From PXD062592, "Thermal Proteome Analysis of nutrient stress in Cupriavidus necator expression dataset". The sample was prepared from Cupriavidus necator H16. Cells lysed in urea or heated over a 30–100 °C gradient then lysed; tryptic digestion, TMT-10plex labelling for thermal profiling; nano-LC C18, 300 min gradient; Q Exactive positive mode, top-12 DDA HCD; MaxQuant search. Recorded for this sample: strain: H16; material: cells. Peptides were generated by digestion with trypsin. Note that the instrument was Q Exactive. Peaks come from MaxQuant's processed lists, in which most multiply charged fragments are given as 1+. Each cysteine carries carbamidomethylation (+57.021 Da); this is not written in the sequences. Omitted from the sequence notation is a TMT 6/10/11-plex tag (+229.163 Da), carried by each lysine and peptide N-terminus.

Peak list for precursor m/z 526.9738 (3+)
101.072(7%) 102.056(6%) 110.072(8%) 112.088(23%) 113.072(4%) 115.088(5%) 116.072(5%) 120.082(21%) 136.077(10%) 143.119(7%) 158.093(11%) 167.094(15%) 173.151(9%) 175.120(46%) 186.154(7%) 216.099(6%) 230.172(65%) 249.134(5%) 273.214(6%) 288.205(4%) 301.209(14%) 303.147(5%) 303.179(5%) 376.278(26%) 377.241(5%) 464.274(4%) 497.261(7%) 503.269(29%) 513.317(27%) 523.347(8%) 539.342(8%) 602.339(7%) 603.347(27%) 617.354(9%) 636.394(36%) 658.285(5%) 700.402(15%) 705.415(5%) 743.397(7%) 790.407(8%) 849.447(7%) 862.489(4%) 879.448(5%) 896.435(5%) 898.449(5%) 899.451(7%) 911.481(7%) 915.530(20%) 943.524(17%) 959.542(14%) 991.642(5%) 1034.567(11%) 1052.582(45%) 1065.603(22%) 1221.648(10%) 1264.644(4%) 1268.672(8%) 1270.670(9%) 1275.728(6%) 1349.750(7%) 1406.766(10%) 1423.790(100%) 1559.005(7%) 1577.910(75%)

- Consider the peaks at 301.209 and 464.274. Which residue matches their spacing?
  The match is tyrosine (Y): gap 163.065, residue mass 163.063.

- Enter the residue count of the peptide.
  A total of 9 residues.

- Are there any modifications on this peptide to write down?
  No, none.

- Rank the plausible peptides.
  AYRPPEPYK
Probability correct: 99%
Not ruled out: none

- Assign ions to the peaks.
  {"102.056": "imm(E)", "112.088": "imm(R-NH3)", "136.077": "imm(Y)", "230.172": "tag ion", "273.214": "a1", "301.209": "b1", "376.278": "y1", "464.274": "b2", "539.342": "y2", "603.347": "b3-NH3", "636.394": "y3", "700.402": "b4-NH3", "862.489": "y5", "915.530": "a6", "943.524": "b6", "959.542": "y6"}

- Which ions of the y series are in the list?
  y1, y2, y3, y5 and y6.

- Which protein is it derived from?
  Large ribosomal subunit protein uL6 (rplF, Q0K634), residues 150 to 158.

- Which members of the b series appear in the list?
  b1, b2 and b6.